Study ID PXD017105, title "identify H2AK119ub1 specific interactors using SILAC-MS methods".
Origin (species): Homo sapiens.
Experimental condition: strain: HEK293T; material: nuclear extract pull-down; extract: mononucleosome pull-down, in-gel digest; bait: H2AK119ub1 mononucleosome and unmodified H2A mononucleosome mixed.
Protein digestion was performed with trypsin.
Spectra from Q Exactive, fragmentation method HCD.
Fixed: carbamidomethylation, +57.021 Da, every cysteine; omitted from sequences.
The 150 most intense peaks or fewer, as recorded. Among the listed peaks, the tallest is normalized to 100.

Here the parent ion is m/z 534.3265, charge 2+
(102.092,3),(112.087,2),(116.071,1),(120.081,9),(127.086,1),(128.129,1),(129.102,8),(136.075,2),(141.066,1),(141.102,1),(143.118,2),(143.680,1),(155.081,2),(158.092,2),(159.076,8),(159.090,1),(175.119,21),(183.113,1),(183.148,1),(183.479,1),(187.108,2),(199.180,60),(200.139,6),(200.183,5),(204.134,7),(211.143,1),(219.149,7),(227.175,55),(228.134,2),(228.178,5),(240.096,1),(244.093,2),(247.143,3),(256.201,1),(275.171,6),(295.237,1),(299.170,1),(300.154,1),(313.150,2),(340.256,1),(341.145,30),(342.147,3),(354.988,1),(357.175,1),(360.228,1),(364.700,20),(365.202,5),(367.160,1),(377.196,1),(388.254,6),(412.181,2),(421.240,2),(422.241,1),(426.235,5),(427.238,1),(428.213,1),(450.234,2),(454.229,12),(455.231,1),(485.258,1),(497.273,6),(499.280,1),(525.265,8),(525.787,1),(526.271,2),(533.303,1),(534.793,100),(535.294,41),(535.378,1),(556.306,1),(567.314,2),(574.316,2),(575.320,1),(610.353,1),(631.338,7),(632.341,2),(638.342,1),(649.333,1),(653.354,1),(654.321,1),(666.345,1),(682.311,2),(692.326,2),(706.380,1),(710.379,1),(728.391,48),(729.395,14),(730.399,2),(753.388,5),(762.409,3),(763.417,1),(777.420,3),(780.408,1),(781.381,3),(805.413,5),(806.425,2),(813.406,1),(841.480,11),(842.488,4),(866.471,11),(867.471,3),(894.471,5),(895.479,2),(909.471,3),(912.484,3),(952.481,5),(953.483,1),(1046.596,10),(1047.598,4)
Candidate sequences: none found
Neutral mass: 1066.638 Da